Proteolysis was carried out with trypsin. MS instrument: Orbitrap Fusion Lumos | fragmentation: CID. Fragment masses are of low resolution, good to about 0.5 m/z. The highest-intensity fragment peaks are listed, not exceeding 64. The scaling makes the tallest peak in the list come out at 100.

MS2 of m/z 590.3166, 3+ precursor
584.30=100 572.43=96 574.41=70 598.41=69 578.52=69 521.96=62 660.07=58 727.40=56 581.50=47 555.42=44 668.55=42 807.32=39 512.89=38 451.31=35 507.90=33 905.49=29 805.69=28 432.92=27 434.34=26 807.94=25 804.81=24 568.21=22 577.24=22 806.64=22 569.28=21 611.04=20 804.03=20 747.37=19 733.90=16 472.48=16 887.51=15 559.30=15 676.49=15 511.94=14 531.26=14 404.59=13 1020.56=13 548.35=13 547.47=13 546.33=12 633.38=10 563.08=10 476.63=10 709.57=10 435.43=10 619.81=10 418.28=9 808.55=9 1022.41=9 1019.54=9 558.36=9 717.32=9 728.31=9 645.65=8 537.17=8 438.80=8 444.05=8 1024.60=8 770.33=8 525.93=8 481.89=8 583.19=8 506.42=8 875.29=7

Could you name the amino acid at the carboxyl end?
K, lysine.

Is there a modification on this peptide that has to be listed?
Modified: yes (a TMTpro tag on the N-terminus and a TMTpro tag on K10).

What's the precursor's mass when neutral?
1767.928 Da, found by subtracting 1.00728 from the m/z and multiplying the difference by 3.

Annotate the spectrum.
451.31 -> y1, 598.41 -> y2, 727.40 -> y3, 432.92 -> y4(2+), 555.42 -> y7(2+), 619.81 -> y8(2+), 668.55 -> y9(2+), 531.26 -> b2, 717.32 -> b4, 905.49 -> b6, 521.96 -> b7(2+), 660.07 -> b9(2+), 512.89 -> b7-H2O(2+), 434.34 -> b1 or y1-NH3, 584.30 -> p-H2O(3+), 728.31 -> y3+i

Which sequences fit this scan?
[TMTpro]-EPEGTSHEFK[TMTpro] (99%)

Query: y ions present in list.
y1, y2, y3, y4, y7, y8 and y9.

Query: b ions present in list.
b2, b4, b6, b7 and b9.

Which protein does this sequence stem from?
Metal-response element-binding transcription factor 2 (MTF2, Q9Y483), residues 364 to 373.